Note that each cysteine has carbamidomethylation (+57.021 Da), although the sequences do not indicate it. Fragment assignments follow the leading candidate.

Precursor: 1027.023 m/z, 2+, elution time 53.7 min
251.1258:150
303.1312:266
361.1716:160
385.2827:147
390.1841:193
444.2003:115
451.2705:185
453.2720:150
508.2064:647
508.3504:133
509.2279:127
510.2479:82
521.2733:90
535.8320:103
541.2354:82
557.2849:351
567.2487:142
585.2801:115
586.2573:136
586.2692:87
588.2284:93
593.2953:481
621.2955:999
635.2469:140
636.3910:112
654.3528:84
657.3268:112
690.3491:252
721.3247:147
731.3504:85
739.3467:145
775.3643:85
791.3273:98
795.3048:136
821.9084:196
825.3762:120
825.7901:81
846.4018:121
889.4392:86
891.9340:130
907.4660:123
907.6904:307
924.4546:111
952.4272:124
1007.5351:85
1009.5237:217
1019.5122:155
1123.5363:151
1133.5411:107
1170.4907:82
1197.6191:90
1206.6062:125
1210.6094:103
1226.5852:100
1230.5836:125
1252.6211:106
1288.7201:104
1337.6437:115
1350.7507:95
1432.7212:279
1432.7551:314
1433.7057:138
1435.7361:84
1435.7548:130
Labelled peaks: 451.2705 [y3] | 1432.7551 [y14] | 361.1716 [b4] | 508.2064 [b5] | 621.2955 [b6] | 775.3643 [b8] | 924.4546 [y18-17^2] | 593.2953 [a6]
Top candidate: TSTAM(ox)IPGGSIVGDDIAYLR
Chance of being right: 90%
Mods: oxidation on M5
Calculated mass: 2052.0198 Da
Matched intensity: 28%
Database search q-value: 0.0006
Source protein: Phosphoenolpyruvate carboxykinase [GTP] (pckG, A0ABY6HWC6)
Position in protein: 282-301
Organism: Candidatus Lokiarchaeum

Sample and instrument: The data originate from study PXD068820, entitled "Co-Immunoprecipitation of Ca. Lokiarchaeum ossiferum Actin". The sample was prepared from Candidatus Lokiarchaeum ossiferum. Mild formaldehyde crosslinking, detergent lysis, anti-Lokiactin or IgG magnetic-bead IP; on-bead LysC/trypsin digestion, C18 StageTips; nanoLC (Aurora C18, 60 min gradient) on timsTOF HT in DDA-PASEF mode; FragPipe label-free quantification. Sample conditions: material: formaldehyde-crosslinked cell lysate; treatment: anti-Lokiactin antibody pull-down; extract: immunoprecipitation, on-bead digest. Digestion enzyme: trypsin. Mass spectrometer used: timsTOF HT.